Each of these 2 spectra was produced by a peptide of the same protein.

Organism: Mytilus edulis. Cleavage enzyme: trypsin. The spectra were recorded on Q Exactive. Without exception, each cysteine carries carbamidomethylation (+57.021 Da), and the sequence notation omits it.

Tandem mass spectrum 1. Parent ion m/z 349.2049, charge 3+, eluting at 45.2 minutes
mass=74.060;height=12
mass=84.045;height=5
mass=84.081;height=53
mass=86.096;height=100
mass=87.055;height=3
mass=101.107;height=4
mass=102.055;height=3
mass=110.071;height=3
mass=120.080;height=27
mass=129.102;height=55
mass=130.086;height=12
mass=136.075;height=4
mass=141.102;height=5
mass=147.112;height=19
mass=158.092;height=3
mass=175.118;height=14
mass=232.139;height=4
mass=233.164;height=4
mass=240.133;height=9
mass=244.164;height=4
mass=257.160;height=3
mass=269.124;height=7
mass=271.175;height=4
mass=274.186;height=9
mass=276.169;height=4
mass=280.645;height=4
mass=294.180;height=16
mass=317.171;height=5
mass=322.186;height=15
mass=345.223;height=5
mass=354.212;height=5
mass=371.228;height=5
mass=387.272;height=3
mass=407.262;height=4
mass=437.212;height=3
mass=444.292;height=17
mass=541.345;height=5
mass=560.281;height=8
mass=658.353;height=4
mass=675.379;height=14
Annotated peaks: y1 +K (147.11) | y1++ (74.06) | y2 +F (294.18) | y3 +I (407.26) | y6 +PGN (675.38) | b3 +IKE (371.23) | y1-H2O (129.10) | y1-NH3 (130.09) | y2-H2O (276.17) | y6-NH3 (658.35) | internal PGN (269.12) | immonium E-H2O (84.05) | immonium K-NH3 (84.08) | immonium L/I (86.10) | immonium N (87.06) | immonium K (101.11) | immonium E (102.06) | immonium F (120.08)
Best candidate: IKEPGNIFK
P(correct): 0.99

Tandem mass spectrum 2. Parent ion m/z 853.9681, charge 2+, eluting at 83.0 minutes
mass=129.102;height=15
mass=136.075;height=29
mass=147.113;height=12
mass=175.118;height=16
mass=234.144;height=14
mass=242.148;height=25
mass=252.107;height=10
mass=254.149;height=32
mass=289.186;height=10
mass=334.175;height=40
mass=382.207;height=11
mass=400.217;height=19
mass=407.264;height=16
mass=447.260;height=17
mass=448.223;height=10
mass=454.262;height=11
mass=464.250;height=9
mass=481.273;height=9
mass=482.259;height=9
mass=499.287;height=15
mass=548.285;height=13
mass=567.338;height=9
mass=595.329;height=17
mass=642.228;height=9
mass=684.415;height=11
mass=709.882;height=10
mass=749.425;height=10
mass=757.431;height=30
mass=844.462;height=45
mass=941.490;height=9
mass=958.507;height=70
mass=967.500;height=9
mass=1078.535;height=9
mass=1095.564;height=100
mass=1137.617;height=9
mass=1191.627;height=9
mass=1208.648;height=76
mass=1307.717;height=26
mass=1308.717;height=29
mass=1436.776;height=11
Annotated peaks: y1 +R (175.12) | y3 +SW (448.22) | y6 +PVI (757.43) | y7 +S (844.46) | y8 +N (958.51) | y9 +H (1095.56) | y9++ (548.29) | y10 +L (1208.65) | y11 +V (1307.72) | b4 (400.22) | b5 +V (499.29) | b7 +LH (749.43) | y9-NH3 (1078.54) | y10-NH3 (1191.63) | y12-NH3++ (709.88) | b3-H2O (254.15) | b4-H2O (382.21) | b5-H2O (481.27) | b5-NH3 (482.26) | internal IQ (242.15) | internal HN (252.11) | y11 13C (1308.72)
Best candidate: GTIQVLHNSPVISWR
P(correct): 0.99

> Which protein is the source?
Integrin alpha second immunoglobulin-like domain-containing protein (MEDL_62711, A0A8S3UYC4).